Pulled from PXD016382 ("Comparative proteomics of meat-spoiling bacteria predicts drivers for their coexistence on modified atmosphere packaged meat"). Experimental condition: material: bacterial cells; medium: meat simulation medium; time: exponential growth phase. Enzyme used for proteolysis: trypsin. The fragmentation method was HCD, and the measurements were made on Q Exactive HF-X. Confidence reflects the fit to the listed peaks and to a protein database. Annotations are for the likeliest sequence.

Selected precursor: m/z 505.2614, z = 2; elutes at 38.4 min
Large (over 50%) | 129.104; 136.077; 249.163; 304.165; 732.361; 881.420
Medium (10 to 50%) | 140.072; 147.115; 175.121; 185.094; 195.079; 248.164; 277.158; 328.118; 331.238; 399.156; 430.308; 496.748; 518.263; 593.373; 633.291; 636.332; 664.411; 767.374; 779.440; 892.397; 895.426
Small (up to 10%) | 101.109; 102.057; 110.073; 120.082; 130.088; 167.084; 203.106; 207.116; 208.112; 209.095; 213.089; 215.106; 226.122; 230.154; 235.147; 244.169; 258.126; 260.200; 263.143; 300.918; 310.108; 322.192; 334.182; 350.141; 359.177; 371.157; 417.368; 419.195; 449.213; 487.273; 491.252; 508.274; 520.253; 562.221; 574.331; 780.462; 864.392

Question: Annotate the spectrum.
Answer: 101.109 a1 | 120.082 F immonium | 175.121 y1 | 226.122 b2-NH3 | 322.192 y2 | 491.252 y3-NH3 | 496.748 p-NH3^2+ | 508.274 y3 | 636.332 y4 | 767.374 y5 | 864.392 y6-NH3 | 881.420 y6

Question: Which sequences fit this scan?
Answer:
1. KNMQWFR | 99%
Apparently also in the isolation window: ETDAYVALK (2+, m/z 505.27): 147.115 y1 | 260.200 y2 | 331.238 y3 | 430.308 y4 | 593.373 y5 | 664.411 y6 | 779.440 y7